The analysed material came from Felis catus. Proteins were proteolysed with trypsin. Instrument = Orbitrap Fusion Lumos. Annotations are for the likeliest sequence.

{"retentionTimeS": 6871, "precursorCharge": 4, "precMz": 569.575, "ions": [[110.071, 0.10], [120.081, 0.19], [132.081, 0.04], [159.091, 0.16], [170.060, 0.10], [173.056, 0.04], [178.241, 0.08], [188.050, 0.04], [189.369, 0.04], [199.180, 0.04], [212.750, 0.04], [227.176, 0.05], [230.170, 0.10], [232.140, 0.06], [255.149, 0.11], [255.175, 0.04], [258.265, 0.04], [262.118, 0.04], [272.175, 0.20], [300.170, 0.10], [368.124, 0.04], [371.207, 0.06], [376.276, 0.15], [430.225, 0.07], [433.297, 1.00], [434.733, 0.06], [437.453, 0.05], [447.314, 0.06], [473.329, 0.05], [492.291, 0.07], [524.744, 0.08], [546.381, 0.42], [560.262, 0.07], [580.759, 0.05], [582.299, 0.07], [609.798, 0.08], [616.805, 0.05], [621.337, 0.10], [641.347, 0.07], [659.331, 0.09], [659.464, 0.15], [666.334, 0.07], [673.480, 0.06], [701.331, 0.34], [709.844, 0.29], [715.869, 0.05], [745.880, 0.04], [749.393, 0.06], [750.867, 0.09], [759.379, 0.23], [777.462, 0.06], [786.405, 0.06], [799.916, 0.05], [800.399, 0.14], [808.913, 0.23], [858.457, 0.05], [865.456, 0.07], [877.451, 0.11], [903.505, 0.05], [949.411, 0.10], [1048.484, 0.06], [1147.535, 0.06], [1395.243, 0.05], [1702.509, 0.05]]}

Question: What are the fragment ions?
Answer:
y1 +K(tmt): 376.276
y2 +G: 433.297
y3 +L: 546.381
y4 +L: 659.464
y12++: 777.462
y14++ +DH: 903.505
b2 +WL: 300.170
b3 +A: 371.207
b12++: 709.844
b13++ +V: 759.379
b14++ +V: 808.913
b15++ +L: 865.456
b12-NH3++: 701.331
b13-NH3++: 750.867
b14-NH3++: 800.399
a2: 272.175
internal LL-CO: 199.180
internal LL: 227.176
imm H: 110.071
imm W: 159.091
intact tag: 230.170

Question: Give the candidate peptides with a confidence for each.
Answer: {"WLAVDHDNVRPDVVLLGK(tmt)": "secure"}

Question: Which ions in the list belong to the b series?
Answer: b2, b3, b12, b13, b14 and b15.

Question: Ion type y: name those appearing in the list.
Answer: y1, y2, y3, y4, y12 and y14.

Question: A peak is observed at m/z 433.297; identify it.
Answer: m/z 433.297: y2, the last 2 residues (GK), charge 1+.

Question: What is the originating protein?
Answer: Ornithine aminotransferase (OAT, A0ABI7WPD1), residues 323 to 340.